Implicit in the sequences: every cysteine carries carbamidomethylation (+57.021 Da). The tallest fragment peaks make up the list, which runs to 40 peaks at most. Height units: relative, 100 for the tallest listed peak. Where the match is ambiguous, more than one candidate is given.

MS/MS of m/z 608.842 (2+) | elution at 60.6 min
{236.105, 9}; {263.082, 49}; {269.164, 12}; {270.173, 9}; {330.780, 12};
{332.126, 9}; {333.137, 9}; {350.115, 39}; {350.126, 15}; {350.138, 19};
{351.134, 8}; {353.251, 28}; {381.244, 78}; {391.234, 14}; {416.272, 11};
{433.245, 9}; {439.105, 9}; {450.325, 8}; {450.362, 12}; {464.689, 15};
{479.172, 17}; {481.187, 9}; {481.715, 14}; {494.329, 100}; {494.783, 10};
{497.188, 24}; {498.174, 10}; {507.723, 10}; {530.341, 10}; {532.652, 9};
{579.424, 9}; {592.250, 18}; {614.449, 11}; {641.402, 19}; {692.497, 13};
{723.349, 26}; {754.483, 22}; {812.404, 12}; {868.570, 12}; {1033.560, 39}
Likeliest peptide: ILPGLIIFSDE, likely
Precursor neutral mass: 1215.669 Da
Interpreted peaks:
{236.105, 9} none; {263.082, 49} y2; {269.164, 12} none; {270.173, 9} none; {330.780, 12} none;
{332.126, 9} none; {333.137, 9} none; {350.115, 39} y3; {350.126, 15} none; {350.138, 19} none;
{351.134, 8} none; {353.251, 28} a4; {381.244, 78} b4; {391.234, 14} none; {416.272, 11} none;
{433.245, 9} none; {439.105, 9} none; {450.325, 8} none; {450.362, 12} none; {464.689, 15} none;
{479.172, 17} y4-H2O; {481.187, 9} none; {481.715, 14} none; {494.329, 100} b5; {494.783, 10} none;
{497.188, 24} y4; {498.174, 10} none; {507.723, 10} none; {530.341, 10} none; {532.652, 9} none;
{579.424, 9} none; {592.250, 18} y5-H2O; {614.449, 11} none; {641.402, 19} none; {692.497, 13} none;
{723.349, 26} y6; {754.483, 22} none; {812.404, 12} none; {868.570, 12} none; {1033.560, 39} none

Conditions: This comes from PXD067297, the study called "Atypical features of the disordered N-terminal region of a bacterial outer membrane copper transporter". Sampled organism(s): Caulobacter vibrioides NA1000. The proteins were cleaved with trypsin. Acquired on timsTOF Pro.